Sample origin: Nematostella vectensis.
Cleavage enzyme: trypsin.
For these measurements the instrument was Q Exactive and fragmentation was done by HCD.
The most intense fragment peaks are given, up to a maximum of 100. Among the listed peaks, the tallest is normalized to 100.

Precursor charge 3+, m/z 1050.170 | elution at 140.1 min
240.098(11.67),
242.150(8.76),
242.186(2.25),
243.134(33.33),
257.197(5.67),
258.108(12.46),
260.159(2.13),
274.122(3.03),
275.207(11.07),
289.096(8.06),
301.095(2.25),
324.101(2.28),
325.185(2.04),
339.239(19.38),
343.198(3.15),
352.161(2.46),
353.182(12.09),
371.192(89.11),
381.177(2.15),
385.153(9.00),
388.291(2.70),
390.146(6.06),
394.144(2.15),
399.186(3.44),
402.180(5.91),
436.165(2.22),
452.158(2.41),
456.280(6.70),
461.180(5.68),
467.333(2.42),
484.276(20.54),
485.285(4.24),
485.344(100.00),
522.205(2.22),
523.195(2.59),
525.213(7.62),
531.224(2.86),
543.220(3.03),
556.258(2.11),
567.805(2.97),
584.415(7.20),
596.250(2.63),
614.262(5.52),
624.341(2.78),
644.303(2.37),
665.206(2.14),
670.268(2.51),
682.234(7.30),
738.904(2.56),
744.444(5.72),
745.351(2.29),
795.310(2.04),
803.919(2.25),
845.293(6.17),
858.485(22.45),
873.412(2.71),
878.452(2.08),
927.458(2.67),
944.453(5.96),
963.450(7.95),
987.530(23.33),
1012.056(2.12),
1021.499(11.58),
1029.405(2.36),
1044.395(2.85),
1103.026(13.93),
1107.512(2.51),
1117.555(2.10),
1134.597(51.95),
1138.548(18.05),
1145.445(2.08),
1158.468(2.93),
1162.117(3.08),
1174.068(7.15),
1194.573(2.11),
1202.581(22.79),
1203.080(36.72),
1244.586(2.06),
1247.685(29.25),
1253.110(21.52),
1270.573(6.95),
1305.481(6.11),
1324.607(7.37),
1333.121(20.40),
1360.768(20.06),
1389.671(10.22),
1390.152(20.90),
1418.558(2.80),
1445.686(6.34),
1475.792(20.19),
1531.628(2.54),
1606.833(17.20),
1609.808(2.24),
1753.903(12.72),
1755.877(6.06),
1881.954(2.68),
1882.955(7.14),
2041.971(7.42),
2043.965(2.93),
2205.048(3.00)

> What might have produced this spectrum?
IEQLC(cam)TGAAYC(cam)QFMDLLFENC(cam)VPLKK
Posterior probability: 99%
Could also be: none in contention

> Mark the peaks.
ion	m/z
internal EQ-H2O	240.098
internal QL	242.150
internal LK	242.186
b2	243.134
y2-H2O	257.197
internal EQ	258.108
internal LC(cam)	274.122
y2	275.207
internal C(cam)Q	289.096
internal YC(cam)	324.101
internal PLK	339.239
a3	343.198
b3-H2O	353.182
b3	371.192
y3	388.291
internal C(cam)TGA	390.146
internal FMD	394.144
internal QLC(cam)	402.180
internal C(cam)QF	436.165
internal YC(cam)Q	452.158
a4	456.280
y4-H2O	467.333
b4	484.276
y4	485.344
internal QFMD	522.205
internal AYC(cam)Q	523.195
internal EQLC(cam)	531.224
y9 2+	567.805
y5	584.415
y10 2+	624.341
b5	644.303
y6	744.444
b6	745.351
y13 2+	803.919
y7	858.485
b8	873.412
b9	944.453
y8	987.530
y16 2+	1021.499
y17 2+	1103.026
b10	1107.512
y9-NH3	1117.555
y9	1134.597
y18 2+	1138.548
y19 2+	1174.068
y20 2+	1202.581
y20 2+ M+1	1203.080
y21-NH3 2+	1244.586
y10	1247.685
y21 2+	1253.110
y22-NH3 2+	1324.607
y22 2+	1333.121
y11	1360.768
y23 2+	1389.671
y12	1475.792
y13	1606.833
y14	1753.903
y15	1881.954
y16	2041.971
y17	2205.048

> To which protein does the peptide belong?
Microtubule-associated protein RP/EB family member 1 (NEMVEDRAFT_v1g196354, A7RFB4), residues 35 to 60.

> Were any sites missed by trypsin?
1 missed: after K25.

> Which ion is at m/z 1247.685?
m/z 1247.685 is assigned as y10, that is, the last 10 residues (LFENCVPLKK), charge 1+.